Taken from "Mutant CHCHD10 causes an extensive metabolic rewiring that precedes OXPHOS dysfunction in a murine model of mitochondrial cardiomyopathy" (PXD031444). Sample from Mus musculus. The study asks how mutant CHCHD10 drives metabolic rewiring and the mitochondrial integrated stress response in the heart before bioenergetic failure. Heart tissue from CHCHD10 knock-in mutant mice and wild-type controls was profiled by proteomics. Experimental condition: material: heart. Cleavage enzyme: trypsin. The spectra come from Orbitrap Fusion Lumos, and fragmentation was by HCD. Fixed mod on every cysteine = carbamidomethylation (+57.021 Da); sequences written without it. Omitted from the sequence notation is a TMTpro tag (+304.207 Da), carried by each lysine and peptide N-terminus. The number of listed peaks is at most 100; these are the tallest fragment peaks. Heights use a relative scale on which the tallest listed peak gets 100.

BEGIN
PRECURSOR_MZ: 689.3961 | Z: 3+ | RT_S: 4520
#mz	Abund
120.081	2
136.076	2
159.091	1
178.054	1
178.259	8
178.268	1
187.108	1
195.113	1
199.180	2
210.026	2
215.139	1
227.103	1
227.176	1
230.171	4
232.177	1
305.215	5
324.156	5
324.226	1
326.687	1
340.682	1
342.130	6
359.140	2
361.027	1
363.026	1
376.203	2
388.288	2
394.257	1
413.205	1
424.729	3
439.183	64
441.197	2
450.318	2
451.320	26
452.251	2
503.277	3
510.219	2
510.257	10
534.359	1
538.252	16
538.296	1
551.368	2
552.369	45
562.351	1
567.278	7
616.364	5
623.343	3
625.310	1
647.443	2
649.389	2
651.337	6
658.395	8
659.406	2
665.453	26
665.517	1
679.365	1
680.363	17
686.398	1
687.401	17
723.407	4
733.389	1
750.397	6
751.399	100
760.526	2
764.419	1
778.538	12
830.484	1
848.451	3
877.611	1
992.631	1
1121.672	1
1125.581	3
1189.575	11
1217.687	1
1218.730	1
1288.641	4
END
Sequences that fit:
#1 M[+15.9949]DLAPPEDVLLTK - 99%
Theoretical neutral mass: 2065.1626 Da
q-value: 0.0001
Assigned peaks: 195.113 (int. PP), 199.180 (int. LL-CO), 215.139 (int. LT), 227.103 (int. PE), 227.176 (int. LL), 305.215 (cleaved tag), 324.156 (int. PPE), 324.226 (y3-H2O^2), 342.130 (int. PED), 439.183 (int. PPED), 441.197 (int. PEDV), 451.320 (y1), 452.251 (b1), 503.277 (b2-CH4SO), 534.359 (y2-H2O), 538.252 (int. PPEDV), 552.369 (y2), 567.278 (b2), 616.364 (b3-CH4SO), 647.443 (y3-H2O), 649.389 (y9-H2O^2), 651.337 (int. PPEDVL), 658.395 (y9^2), 665.453 (y3), 680.363 (b3), 687.401 (b4-CH4SO), 723.407 (a4), 733.389 (b4-H2O), 751.399 (b4), 760.526 (y4-H2O), 778.538 (y4), 848.451 (b5), 877.611 (y5), 992.631 (y6), 1121.672 (y7), 1125.581 (b8-CH4SO), 1189.575 (b8), 1218.730 (y8), 1288.641 (b9)